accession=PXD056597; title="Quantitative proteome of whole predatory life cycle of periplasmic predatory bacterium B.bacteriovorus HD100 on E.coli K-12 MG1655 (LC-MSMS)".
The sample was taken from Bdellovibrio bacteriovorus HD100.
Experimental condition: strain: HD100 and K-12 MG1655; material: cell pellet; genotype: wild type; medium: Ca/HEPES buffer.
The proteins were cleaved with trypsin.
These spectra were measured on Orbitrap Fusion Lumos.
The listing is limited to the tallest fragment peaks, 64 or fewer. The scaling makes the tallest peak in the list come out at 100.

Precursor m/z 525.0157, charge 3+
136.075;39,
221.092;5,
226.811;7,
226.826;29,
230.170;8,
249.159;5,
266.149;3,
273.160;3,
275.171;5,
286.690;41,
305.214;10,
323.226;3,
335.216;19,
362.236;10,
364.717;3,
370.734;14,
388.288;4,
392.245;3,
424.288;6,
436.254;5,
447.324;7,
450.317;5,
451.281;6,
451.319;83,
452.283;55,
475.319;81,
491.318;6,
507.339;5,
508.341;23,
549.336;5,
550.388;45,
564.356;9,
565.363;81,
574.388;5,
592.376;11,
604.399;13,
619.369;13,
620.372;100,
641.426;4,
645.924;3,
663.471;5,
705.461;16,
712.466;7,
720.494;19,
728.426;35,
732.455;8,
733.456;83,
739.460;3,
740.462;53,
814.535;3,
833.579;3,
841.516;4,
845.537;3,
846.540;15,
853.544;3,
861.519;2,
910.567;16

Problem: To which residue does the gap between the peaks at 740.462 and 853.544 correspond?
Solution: It works out to 113.082, which fits leucine or isoleucine (L/I) (residue mass 113.084).

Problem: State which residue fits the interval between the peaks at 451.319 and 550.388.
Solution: Taking the difference yields 99.069, in agreement with valine (V), residue mass 99.068.

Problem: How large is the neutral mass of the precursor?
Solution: Multiplying (m/z − 1.00728) by 3 gives a neutral mass of 1572.025 Da.

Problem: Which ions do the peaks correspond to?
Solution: 451.319 (y1), 475.319 (b2), 452.283 (PALGL internal), 740.462 (b5), 550.388 (y2), 720.494 (y4), 910.567 (b7), 362.236 (b1), 305.214 (whole tag), 447.324 (a2), 712.466 (a5), 663.471 (y3), 436.254 (PPALG internal), 266.149 (PPA internal), 833.579 (y5), 853.544 (b6)

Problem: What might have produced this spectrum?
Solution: (+304.21)-GLPPALGLVK(+304.21) (high, 99%)
Probably co-isolated: (+304.21)-FPAIIYGGK(+304.21)/3 at m/z 525.33, with 508.341 (y2), 549.336 (b2), 565.363 (y3), 620.372 (b3), 728.426 (y4), 733.456 (b4), 846.540 (b5)